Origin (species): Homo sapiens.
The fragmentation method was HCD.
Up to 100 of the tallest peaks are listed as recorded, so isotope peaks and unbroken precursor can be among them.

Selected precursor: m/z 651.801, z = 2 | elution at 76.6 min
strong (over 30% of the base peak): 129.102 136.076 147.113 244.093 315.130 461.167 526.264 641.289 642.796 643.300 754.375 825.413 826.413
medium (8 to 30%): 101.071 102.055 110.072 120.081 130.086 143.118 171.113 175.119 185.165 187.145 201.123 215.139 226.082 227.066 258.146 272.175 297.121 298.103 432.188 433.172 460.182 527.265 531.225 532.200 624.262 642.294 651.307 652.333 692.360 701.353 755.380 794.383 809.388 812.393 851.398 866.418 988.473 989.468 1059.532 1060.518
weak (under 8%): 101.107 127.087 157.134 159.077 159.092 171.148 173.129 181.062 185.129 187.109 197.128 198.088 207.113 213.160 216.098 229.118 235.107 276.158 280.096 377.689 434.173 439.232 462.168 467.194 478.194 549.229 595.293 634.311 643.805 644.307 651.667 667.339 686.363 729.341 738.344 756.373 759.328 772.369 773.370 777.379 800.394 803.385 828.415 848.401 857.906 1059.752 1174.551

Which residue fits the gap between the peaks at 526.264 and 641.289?
Peak-to-peak difference 115.025; matches asparagine (N) with deamidation, residue mass 115.027.

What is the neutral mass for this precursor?
It is 1301.587 Da, since (m/z − 1.00728) × 2 gives that value.

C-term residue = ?
Arginine, R.

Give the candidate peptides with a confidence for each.
QDAYAIN(deam)SYTR
Estimated confidence: 0.99

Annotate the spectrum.
101.07 -> a1, 136.08 -> imm(Y), 157.13 -> int(AI-CO), 175.12 -> y1, 185.13 -> int(AI), 201.12 -> int(IN(deam)-CO), 207.11 -> int(AY-CO), 216.10 -> a2, 226.08 -> b2-H2O, 227.07 -> b2-NH3, 229.12 -> int(IN(deam)), 235.11 -> int(AY), 244.09 -> b2, 297.12 -> b3-H2O, 298.10 -> b3-NH3, 315.13 -> b3, 377.69 -> y6++, 439.23 -> y3, 460.18 -> b4-H2O, 461.17 -> b4-NH3, 462.17 -> b4-NH3 13C, 478.19 -> b4, 526.26 -> y4, 527.27 -> y4 13C, 531.23 -> b5-H2O, 532.20 -> b5-NH3, 549.23 -> b5, 624.26 -> y5-NH3, 641.29 -> y5, 642.29 -> y5 13C, 642.80 -> precursor-H2O++, 643.30 -> precursor-H2O++ 13C, 643.81 -> precursor-H2O++ 13C2, 644.31 -> precursor-H2O++ 13C3, 754.38 -> y6, 755.38 -> y6 13C, 759.33 -> b7-H2O, 825.41 -> y7, 826.41 -> y7 13C, 988.47 -> y8, 989.47 -> y8 13C, 1174.55 -> y10

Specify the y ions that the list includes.
y1, y3, y4, y5, y6, y7, y8 and y10.

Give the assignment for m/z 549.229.
The peak at m/z 549.229 comes from b5, that is, the first 5 residues (QDAYA), charge 1+.

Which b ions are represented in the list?
b2, b3, b4 and b5.

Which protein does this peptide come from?
Acetyl-CoA acetyltransferase, mitochondrial (ACAT1, P24752), residues 211 to 221.